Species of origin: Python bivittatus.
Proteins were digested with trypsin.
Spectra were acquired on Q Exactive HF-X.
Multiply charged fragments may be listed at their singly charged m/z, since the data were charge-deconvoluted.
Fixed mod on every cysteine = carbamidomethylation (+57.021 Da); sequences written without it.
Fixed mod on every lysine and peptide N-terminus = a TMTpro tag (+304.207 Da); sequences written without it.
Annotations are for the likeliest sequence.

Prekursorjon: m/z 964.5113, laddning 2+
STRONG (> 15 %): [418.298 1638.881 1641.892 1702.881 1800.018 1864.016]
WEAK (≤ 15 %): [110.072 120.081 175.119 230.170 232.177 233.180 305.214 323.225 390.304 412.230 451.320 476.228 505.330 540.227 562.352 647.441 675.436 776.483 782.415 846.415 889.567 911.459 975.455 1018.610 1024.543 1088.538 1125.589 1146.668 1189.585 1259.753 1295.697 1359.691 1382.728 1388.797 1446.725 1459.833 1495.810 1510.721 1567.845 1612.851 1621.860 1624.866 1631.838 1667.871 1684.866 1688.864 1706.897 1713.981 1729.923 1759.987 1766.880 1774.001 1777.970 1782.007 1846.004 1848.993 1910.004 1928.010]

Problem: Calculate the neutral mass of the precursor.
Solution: With 1.00728 as the proton mass, (m/z − 1.00728) × 2 = 1927.008 Da.

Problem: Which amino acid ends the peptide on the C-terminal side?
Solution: That is arginine (R).

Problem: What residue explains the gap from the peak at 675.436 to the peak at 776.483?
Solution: Taking the difference yields 101.047, in agreement with threonine (T), residue mass 101.048.

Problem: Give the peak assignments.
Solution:
175.119,y1
305.214,cleaved tag
390.304,a1
418.298,b1
476.228,y4-CH4SO
505.330,b2
540.227,y4
562.352,b3
647.441,a4
675.436,b4
776.483,b5
846.415,y7-CH4SO
889.567,b6
975.455,y8-CH4SO
1018.610,b7
1088.538,y9-CH4SO
1146.668,b8
1189.585,y10-CH4SO
1259.753,b9
1359.691,y12-CH4SO
1388.797,b10
1446.725,y13-CH4SO
1459.833,b11
1510.721,y13
1928.010,p

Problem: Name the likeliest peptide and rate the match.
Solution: ISGLTLEQLEAM[Oxidation]M[Oxidation]R (0.99)